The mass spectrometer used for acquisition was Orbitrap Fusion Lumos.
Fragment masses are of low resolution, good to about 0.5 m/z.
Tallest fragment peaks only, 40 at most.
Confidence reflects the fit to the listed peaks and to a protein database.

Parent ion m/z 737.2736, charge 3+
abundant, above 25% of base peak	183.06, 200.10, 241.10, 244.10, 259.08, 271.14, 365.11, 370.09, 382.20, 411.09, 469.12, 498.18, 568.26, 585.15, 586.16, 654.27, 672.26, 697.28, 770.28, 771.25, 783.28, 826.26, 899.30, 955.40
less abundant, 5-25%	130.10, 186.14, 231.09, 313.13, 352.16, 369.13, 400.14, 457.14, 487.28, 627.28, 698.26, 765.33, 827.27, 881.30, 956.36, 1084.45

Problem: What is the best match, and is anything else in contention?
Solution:
- AQAVS(+79.97)EEEEEEEGQSSS(+79.97)PK, secure

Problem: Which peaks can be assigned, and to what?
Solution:
m/z 244.10: y2
m/z 770.28: y7
m/z 271.14: b3
m/z 585.15: y5
m/z 200.10: b2
m/z 568.26: b6-H3PO4
m/z 370.09: b4
m/z 697.28: b7-H3PO4
m/z 498.18: y4
m/z 955.40: b9-H3PO4
m/z 826.26: b8-H3PO4
m/z 411.09: y3
m/z 771.25: y7 isotope
m/z 183.06: b2-NH3
m/z 672.26: y7-H3PO4
m/z 899.30: y8
m/z 586.16: y5 isotope
m/z 352.16: b4-H2O
m/z 881.30: y8-H2O
m/z 487.28: y5-H3PO4
m/z 698.26: b7-H3PO4 isotope
m/z 313.13: y3-H3PO4
m/z 956.36: b9-H3PO4 isotope
m/z 400.14: y4-H3PO4
m/z 130.10: y1-NH3
m/z 1084.45: b10-H3PO4

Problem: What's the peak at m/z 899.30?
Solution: The peak at m/z 899.30 belongs to y8, i.e. the last 8 residues (EGQSSSPK), charge 1+.